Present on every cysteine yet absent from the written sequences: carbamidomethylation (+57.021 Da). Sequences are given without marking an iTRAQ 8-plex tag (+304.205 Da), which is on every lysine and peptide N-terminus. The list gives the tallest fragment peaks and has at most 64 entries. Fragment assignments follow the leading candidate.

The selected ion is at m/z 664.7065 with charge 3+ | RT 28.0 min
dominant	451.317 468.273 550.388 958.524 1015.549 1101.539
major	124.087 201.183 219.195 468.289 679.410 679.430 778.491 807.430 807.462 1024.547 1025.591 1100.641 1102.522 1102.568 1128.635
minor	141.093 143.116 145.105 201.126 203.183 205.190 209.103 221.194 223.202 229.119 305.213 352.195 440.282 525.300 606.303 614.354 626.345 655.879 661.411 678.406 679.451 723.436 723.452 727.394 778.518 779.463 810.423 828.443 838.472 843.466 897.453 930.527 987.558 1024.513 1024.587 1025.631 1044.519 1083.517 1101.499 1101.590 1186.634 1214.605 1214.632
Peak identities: 305.213 whole tag; 440.282 a1; 451.317 y1; 468.273 b1; 525.300 b2; 550.388 y2; 626.345 b3; 661.411 y3-18; 679.430 y3; 727.394 b4; 778.491 y4; 810.423 b5-18; 828.443 b5; 897.453 b6-18; 1044.519 b7; 1083.517 b8-18; 1101.539 b8; 1186.634 a9; 1214.632 b9
Sequences that fit:
#1 YGTTTSEGIVEVK, 99%
Modifications: only the fixed ones; Formula: C74[13C]14H146N20[15N]2O29; Calculated mass: 1991.1036 Da; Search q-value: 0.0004; Protein: Acrosin (CFI, A0ABI7ZBP8); Location: 135-147; Organism: Felis catus; Stretches of unproven order: S6-E7

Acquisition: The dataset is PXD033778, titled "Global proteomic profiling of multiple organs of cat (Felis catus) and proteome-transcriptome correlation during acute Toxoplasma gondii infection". The sample was taken from Felis catus. Sample details: time: 7 days post-infection. For digestion, trypsin was used. The peptides were measured on TripleTOF 5600.